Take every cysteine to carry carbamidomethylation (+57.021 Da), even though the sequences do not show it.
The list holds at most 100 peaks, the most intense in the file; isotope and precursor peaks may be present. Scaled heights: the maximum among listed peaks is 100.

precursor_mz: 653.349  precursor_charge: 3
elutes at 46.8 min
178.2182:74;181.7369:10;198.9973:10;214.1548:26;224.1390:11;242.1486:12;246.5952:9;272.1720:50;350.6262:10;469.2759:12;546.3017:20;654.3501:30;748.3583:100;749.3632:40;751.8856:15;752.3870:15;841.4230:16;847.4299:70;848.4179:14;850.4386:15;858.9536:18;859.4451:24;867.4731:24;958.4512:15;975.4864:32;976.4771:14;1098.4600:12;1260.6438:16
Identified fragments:
m/z 546.3017: y3
m/z 748.3583: y5
m/z 847.4299: y6
m/z 975.4864: y7
m/z 1260.6438: y10
m/z 751.8856: y11++
m/z 858.9536: y13++
m/z 242.1486: b2
m/z 958.4512: y7-NH3
m/z 850.4386: y13-NH3++
m/z 224.1390: b2-H2O
m/z 867.4731: b7-NH3
m/z 214.1548: a2
m/z 749.3632: y5 isotope
m/z 752.3870: y11++ isotope
Best hit: QILTK(+114.04)GEVQVSDK(+114.04)ER
ID confidence: 35%
Alternative assignments: none in contention

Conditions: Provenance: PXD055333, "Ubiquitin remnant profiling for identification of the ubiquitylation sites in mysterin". Sample source (organism): Homo sapiens. Sample conditions: strain: HEK293T; material: cells; extract: K-ε-GG ubiquitin remnant peptide enrichment. Digestion protease: trypsin. Recorded with HCD fragmentation (instrument: Orbitrap Fusion Lumos).